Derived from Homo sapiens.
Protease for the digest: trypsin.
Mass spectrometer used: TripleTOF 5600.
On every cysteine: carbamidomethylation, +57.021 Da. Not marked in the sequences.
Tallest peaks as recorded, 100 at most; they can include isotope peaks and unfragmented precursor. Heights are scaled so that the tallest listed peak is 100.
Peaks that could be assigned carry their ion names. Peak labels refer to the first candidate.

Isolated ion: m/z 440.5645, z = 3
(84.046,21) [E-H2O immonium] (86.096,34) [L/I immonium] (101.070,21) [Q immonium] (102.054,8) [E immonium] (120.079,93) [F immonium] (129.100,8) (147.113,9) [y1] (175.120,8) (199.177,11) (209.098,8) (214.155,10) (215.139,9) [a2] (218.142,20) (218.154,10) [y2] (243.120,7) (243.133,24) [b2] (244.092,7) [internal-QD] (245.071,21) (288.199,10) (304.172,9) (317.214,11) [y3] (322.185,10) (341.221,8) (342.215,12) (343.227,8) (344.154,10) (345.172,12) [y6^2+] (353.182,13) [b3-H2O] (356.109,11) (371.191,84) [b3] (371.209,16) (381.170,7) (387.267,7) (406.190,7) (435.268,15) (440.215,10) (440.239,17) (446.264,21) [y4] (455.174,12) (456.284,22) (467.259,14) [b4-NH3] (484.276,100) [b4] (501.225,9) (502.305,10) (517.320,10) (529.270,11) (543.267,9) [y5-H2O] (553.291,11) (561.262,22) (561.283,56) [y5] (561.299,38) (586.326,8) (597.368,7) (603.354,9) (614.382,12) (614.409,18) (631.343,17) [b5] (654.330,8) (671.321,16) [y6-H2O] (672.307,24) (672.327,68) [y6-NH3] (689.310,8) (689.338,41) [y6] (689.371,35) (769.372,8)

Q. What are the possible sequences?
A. LEQLFQDEVAK, probability 99%

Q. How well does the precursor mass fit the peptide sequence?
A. The error is -3.9 ppm, given a calculated m/z of 440.5662.

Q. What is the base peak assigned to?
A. m/z 484.276, ion b4, the first 4 residues (LEQL), charge 1+.